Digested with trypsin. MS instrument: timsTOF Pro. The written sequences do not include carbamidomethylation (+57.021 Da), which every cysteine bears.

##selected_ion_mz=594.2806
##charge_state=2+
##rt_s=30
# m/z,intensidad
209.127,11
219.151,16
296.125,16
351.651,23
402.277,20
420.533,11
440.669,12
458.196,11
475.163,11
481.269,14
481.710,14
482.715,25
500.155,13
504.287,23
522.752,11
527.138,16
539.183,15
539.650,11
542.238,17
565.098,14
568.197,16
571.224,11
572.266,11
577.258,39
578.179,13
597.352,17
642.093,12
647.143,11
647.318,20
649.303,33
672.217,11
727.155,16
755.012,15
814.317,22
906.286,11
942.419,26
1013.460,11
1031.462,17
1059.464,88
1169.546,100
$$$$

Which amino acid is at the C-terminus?
R, that is, arginine.

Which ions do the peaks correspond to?
y5++ 296.13
y8++ +DQK 481.71
y9 +P 1059.46
b8 942.42
b9 +A 1013.46
y4-H2O 458.20
y6-NH3++ 351.65
b2-NH3 209.13

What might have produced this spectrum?
KPDQKDDDAR (90%)